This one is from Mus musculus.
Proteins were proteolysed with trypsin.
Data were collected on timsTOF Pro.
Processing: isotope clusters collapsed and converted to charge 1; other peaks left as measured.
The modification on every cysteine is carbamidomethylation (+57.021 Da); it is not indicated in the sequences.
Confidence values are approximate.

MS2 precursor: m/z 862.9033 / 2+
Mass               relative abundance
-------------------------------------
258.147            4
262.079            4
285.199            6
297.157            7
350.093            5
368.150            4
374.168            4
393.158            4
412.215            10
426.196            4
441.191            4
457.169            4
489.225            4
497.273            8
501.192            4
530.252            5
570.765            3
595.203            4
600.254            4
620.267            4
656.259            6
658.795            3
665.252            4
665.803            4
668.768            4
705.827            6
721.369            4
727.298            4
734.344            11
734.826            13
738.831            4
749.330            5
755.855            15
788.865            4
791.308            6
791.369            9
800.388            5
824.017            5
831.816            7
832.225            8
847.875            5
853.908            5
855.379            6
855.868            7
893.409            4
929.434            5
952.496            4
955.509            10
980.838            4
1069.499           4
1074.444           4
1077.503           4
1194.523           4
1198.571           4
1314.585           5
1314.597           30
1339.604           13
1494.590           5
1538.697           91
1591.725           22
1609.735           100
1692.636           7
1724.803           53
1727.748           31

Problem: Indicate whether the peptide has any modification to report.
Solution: No, none.

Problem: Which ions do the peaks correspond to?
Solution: y3 at 258.147, b2 at 285.199, y5 at 412.215, b4 at 497.273, b12^2 at 705.827, b13^2 at 734.344, precursor-H2O^2 at 853.908, b10 at 1198.571, b14 at 1538.697, b15-H2O at 1591.725, b15 at 1609.735, precursor at 1724.803

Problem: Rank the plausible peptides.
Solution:
  RKPDQTLDEDDPGAAP	almost certain

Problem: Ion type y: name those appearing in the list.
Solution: y3 and y5.

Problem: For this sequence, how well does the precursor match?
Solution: Calculated m/z: 862.9079; error: -5.4 ppm.